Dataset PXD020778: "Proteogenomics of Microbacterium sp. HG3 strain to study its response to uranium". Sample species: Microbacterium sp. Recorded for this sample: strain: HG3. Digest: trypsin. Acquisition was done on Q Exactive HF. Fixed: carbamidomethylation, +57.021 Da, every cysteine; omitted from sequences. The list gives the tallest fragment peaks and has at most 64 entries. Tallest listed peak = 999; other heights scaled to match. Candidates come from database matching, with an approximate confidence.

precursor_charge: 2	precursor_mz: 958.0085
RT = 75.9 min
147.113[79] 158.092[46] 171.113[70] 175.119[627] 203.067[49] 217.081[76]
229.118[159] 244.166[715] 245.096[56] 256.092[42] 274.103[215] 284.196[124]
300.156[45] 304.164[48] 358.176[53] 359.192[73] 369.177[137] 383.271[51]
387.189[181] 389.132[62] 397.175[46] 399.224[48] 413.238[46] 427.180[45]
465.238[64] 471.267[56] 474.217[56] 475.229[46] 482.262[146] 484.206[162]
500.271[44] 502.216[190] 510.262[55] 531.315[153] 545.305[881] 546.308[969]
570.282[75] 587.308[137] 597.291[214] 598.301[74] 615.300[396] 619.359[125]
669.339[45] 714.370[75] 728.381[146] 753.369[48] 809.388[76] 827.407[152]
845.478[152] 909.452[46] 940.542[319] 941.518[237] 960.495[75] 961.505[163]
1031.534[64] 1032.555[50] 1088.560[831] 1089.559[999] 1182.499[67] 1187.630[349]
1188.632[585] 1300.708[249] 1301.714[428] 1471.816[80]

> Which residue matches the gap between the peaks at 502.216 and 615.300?
For a gap of 113.084, the match is leucine or isoleucine (L/I), with residue mass 113.084.

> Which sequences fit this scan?
LDSEGLLVGADGGSLSTVPK (confidence 0.99)

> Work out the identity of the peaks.
147.113 (y_1); 244.166 (y_2); 531.315 (y_5); 845.478 (y_9); 960.495 (y_10); 1031.534 (y_11); 1088.560 (y_12); 1187.630 (y_13); 1300.708 (y_14); 229.118 (b_2); 502.216 (b_5); 615.300 (b_6); 728.381 (b_7); 427.180 (b_4-H2O); 484.206 (b_5-H2O); 597.291 (b_6-H2O); 474.217 (a_5); 587.308 (a_6); 256.092 (SEG-H2O internal); 274.103 (SEG internal); 284.196 (GLL internal); 300.156 (EGL internal); 387.189 (SEGL internal); 389.132 (DSEG internal); 413.238 (EGLL internal); 1089.559 (y_12 isotope)

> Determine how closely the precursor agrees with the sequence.
The computed m/z is 958.0046; the error is therefore +4.1 ppm.

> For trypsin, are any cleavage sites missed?
None were missed.

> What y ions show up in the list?
y1, y2, y5, y9, y10, y11, y12, y13 and y14.